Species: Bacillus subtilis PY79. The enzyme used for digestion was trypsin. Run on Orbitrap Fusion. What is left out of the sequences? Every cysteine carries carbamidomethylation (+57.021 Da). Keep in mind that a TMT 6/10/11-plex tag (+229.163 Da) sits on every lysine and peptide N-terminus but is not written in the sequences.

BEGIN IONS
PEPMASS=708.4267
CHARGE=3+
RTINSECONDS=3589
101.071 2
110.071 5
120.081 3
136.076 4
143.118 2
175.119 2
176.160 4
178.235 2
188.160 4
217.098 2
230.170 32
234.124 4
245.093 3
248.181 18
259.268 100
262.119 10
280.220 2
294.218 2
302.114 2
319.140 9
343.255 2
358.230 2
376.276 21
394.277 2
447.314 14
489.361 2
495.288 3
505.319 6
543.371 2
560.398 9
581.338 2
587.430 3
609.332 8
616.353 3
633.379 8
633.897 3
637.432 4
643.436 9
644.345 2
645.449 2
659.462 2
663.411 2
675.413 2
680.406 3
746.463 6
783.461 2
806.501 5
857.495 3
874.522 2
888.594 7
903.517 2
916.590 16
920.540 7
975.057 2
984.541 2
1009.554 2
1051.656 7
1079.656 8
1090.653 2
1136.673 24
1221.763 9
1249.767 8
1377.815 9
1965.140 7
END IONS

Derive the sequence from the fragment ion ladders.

Precursor m/z 708.4267, charge 3+, neutral mass 2122.258 Da.

The y-ion series, read from the C-terminus, with a start of 19.018 (water plus a proton):
y1 376.276: +357.258 = K(+229.16)
y2 505.319: +129.043 = E
y3 633.379: +128.060 = Q
y4 746.463: +113.084 = L/I
y5 874.522: +128.059 = Q
What remains between the final y ion and the whole peptide (MH+)? 1248.74 = a stretch of undetermined residues

b ladder, read from the N-terminal end, beginning with a proton (1.007):
b1 587.430: +586.423 = K(+229.16) with the terminal +229.16
b? 916.590: +329.160 = a stretch of undetermined residues
b? 1079.656: +163.066 = Y
b? 1136.673: +57.017 = G
b? 1249.767: +113.094 = L/I
b? 1377.815: +128.048 = Q

Putting the steps together: K<gap 329.160>YGLQLQEK. This is not a full sequence. L = Leu or Ile.

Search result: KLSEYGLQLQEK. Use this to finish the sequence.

LSE accounts for the 329.160 gap (calc. 329.159).
Peptide mass: 2122.261 Da (calculated).

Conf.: 0.99
Fragment assignments: Imm-Q = 101.071; Imm-Y = 136.076; tag ion = 230.170; b1++ = 294.218; y1 = 376.276; b3++ = 394.277; y2 = 505.319; b1 = 587.430; y3-NH3 = 616.353; y3 = 633.379; b8-H2O++ = 680.406; y4 = 746.463; y5-NH3 = 857.495; y5 = 874.522; a4 = 888.594; b4 = 916.590; a5 = 1051.656; b5 = 1079.656; b6 = 1136.673; a7 = 1221.763; b7 = 1249.767; b8 = 1377.815